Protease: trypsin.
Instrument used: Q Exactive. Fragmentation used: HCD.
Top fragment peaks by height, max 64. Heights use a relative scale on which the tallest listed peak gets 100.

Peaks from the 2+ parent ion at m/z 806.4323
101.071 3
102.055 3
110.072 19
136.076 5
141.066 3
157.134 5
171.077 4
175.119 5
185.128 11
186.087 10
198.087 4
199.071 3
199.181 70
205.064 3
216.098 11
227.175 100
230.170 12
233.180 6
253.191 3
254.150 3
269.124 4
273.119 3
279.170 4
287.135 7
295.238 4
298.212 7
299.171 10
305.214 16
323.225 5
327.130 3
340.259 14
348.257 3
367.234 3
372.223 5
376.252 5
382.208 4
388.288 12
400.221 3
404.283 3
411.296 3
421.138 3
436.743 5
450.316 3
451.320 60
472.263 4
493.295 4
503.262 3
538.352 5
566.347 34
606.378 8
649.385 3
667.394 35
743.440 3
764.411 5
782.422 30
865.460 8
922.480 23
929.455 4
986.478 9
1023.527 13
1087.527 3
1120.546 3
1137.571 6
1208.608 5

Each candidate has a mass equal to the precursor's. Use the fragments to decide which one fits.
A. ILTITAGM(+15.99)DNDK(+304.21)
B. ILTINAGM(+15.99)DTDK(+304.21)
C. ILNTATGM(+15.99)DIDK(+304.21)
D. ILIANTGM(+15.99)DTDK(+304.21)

D, peptide ILIANTGM(+15.99)DTDK(+304.21). Totals of matched b and y ions: 3 for A, 7 for B, 3 for C and 10 for D.

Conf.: almost certain
Assigned peaks:
451.320 → y1
566.347 → y2
667.394 → y3
782.422 → y4
929.455 → y5
986.478 → y6
1087.527 → y7
227.175 → b2
340.259 → b3
411.296 → b4
649.385 → y3-18
764.411 → y4-18
865.460 → y5-64
922.480 → y6-64
1023.527 → y7-64
1137.571 → y8-64
1208.608 → y9-64
199.181 → a2
157.134 → IA-28 internal
185.128 → IA internal
186.087 → AN internal
198.087 → NT-18 internal
205.064 → GM(+15.99) internal
216.098 → NT internal
269.124 → ANT-18 internal
273.119 → NTG internal
287.135 → ANT internal
298.212 → LIA internal
299.171 → IAN internal
400.221 → IANT internal
421.138 → TGM(+15.99)D internal
305.214 → whole tag